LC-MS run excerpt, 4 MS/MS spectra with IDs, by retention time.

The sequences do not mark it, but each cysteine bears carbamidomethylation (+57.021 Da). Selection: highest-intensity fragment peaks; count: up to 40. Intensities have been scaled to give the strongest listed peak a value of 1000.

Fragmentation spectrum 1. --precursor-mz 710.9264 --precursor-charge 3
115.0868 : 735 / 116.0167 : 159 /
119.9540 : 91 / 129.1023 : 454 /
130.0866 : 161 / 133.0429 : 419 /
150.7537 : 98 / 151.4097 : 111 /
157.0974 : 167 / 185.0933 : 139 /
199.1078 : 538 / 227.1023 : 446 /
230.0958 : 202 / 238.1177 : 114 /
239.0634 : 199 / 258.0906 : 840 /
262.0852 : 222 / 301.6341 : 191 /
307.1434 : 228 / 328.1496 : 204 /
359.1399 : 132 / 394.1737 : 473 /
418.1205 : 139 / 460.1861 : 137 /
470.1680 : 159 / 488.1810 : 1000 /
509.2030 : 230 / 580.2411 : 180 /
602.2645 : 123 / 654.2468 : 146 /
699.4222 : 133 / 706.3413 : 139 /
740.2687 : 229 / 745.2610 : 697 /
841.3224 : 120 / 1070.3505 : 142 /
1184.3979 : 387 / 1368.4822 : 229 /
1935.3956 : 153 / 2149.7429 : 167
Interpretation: PETCPCPSGGSCTCADSCK - 0.99
Precursor mass error: -0.3 ppm
Share of listed intensity explained: 71%
Cleavages seen: 10 of 18
What each peak is:
115.0868 : 735 ? / 116.0167 : 159 ? /
119.9540 : 91 ? / 129.1023 : 454 y1-H2O /
130.0866 : 161 y1-NH3 / 133.0429 : 419 Imm-C(cam) /
150.7537 : 98 ? / 151.4097 : 111 ? /
157.0974 : 167 internal PS-CO / 185.0933 : 139 internal PS /
199.1078 : 538 a2 / 227.1023 : 446 b2 /
230.0958 : 202 internal CP-CO / 238.1177 : 114 ? /
239.0634 : 199 ? / 258.0906 : 840 internal CP /
262.0852 : 222 internal TC / 301.6341 : 191 ? /
307.1434 : 228 y2 / 328.1496 : 204 b3 /
359.1399 : 132 internal TCP / 394.1737 : 473 y3 /
418.1205 : 139 internal CPC / 460.1861 : 137 a4 /
470.1680 : 159 b4-H2O / 488.1810 : 1000 b4 /
509.2030 : 230 y4 / 580.2411 : 180 y5 /
602.2645 : 123 ? / 654.2468 : 146 ? /
699.4222 : 133 ? / 706.3413 : 139 ? /
740.2687 : 229 y6 / 745.2610 : 697 b6 /
841.3224 : 120 y7 / 1070.3505 : 142 ? /
1184.3979 : 387 ? / 1368.4822 : 229 y13-H2O /
1935.3956 : 153 ? / 2149.7429 : 167 ?

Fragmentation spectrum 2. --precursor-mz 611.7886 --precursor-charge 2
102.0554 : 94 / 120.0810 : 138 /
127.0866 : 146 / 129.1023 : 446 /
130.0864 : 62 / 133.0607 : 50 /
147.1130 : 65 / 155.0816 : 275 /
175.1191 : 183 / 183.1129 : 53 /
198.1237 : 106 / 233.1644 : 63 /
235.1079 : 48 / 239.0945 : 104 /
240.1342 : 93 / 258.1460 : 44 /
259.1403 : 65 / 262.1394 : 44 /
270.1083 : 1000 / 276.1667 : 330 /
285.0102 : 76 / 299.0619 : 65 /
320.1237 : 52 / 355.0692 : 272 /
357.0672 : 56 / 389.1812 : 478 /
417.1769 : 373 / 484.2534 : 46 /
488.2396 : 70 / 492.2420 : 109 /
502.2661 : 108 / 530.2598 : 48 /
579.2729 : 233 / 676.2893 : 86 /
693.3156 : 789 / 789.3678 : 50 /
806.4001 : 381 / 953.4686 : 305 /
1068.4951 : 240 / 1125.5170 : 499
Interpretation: PGDFINSSETR - 0.99
Precursor mass error: +0.1 ppm
Share of listed intensity explained: 77%
Cleavages seen: 9 of 10
What each peak is:
102.0554 : 94 Imm-E / 120.0810 : 138 Imm-F /
127.0866 : 146 a2 / 129.1023 : 446 ? /
130.0864 : 62 ? / 133.0607 : 50 ? /
147.1130 : 65 ? / 155.0816 : 275 b2 /
175.1191 : 183 y1 / 183.1129 : 53 ? /
198.1237 : 106 ? / 233.1644 : 63 ? /
235.1079 : 48 ? / 239.0945 : 104 ? /
240.1342 : 93 ? / 258.1460 : 44 ? /
259.1403 : 65 y2-NH3 / 262.1394 : 44 ? /
270.1083 : 1000 b3 / 276.1667 : 330 y2 /
285.0102 : 76 ? / 299.0619 : 65 ? /
320.1237 : 52 internal GDF / 355.0692 : 272 ? /
357.0672 : 56 ? / 389.1812 : 478 a4 /
417.1769 : 373 b4 / 484.2534 : 46 ? /
488.2396 : 70 ? / 492.2420 : 109 y4 /
502.2661 : 108 a5 / 530.2598 : 48 b5 /
579.2729 : 233 y5 / 676.2893 : 86 y6-NH3 /
693.3156 : 789 y6 / 789.3678 : 50 y7-NH3 /
806.4001 : 381 y7 / 953.4686 : 305 y8 /
1068.4951 : 240 y9 / 1125.5170 : 499 y10

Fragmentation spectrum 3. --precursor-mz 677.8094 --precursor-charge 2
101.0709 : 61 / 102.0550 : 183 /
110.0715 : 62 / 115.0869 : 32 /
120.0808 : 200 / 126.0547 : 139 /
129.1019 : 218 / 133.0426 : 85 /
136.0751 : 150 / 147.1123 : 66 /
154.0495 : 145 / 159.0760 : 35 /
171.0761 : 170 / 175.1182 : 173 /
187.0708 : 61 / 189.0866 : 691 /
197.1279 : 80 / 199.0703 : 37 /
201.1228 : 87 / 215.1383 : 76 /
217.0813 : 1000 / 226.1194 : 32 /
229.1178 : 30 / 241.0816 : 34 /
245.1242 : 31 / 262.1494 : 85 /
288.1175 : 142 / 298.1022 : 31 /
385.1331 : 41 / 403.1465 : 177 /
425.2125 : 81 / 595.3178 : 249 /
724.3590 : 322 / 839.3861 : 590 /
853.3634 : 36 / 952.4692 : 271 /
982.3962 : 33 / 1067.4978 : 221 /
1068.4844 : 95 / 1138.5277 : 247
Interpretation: SEADIDEGLYSR - 0.99
Precursor mass error: -0.4 ppm
Share of listed intensity explained: 75%
Cleavages seen: 9 of 11
What each peak is:
101.0709 : 61 ? / 102.0550 : 183 Imm-E /
110.0715 : 62 ? / 115.0869 : 32 ? /
120.0808 : 200 ? / 126.0547 : 139 ? /
129.1019 : 218 ? / 133.0426 : 85 ? /
136.0751 : 150 Imm-Y / 147.1123 : 66 ? /
154.0495 : 145 ? / 159.0760 : 35 internal AD-CO /
171.0761 : 170 ? / 175.1182 : 173 y1 /
187.0708 : 61 internal AD / 189.0866 : 691 a2 /
197.1279 : 80 ? / 199.0703 : 37 b2-H2O /
201.1228 : 87 internal DI-CO / 215.1383 : 76 ? /
217.0813 : 1000 b2 / 226.1194 : 32 ? /
229.1178 : 30 internal DI / 241.0816 : 34 ? /
245.1242 : 31 y2-NH3 / 262.1494 : 85 y2 /
288.1175 : 142 b3 / 298.1022 : 31 ? /
385.1331 : 41 b4-H2O / 403.1465 : 177 b4 /
425.2125 : 81 y3 / 595.3178 : 249 y5 /
724.3590 : 322 y6 / 839.3861 : 590 y7 /
853.3634 : 36 ? / 952.4692 : 271 y8 /
982.3962 : 33 ? / 1067.4978 : 221 y9 /
1068.4844 : 95 ? / 1138.5277 : 247 y10

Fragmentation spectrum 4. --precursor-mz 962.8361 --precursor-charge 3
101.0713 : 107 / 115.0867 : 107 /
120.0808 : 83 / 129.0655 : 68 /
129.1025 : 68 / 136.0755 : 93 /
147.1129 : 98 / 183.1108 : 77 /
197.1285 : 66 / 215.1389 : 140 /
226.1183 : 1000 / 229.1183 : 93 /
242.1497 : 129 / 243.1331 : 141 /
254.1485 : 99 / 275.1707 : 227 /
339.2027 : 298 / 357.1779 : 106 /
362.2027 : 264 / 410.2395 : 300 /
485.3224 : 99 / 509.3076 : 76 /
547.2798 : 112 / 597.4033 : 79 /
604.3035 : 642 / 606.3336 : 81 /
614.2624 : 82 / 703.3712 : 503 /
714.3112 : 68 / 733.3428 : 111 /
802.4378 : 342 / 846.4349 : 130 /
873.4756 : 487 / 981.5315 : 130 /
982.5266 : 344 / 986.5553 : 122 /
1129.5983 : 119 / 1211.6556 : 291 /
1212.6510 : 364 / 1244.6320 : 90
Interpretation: (ac)-QDAFSALGQSCLLELPQIAVVGGQSAGK - 0.90
Precursor mass error: +9.4 ppm
Share of listed intensity explained: 67%
Cleavages seen: 10 of 27
What each peak is:
101.0713 : 107 Imm-Q / 115.0867 : 107 ? /
120.0808 : 83 Imm-F / 129.0655 : 68 internal AG /
129.1025 : 68 y1-H2O / 136.0755 : 93 ? /
147.1129 : 98 y1 / 183.1108 : 77 ? /
197.1285 : 66 ? / 215.1389 : 140 internal LE-CO /
226.1183 : 1000 internal PQ / 229.1183 : 93 ? /
242.1497 : 129 internal QI / 243.1331 : 141 internal LE /
254.1485 : 99 ? / 275.1707 : 227 y3 /
339.2027 : 298 internal LPQ / 357.1779 : 106 ? /
362.2027 : 264 y4 / 410.2395 : 300 internal PQIA /
485.3224 : 99 ? / 509.3076 : 76 internal PQIAV /
547.2798 : 112 y6 / 597.4033 : 79 ? /
604.3035 : 642 y7 / 606.3336 : 81 y13^2+ /
614.2624 : 82 ? / 703.3712 : 503 y8 /
714.3112 : 68 ? / 733.3428 : 111 ? /
802.4378 : 342 y9 / 846.4349 : 130 ? /
873.4756 : 487 y10 / 981.5315 : 130 ? /
982.5266 : 344 ? / 986.5553 : 122 y11 /
1129.5983 : 119 ? / 1211.6556 : 291 ? /
1212.6510 : 364 ? / 1244.6320 : 90 ?

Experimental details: The sample comes from Homo sapiens. Sample conditions: run type: fraction series; material: post-mortem brain tissue; clinical group: dementia; fraction: ERLIC fraction 19. Fragmentation: HCD.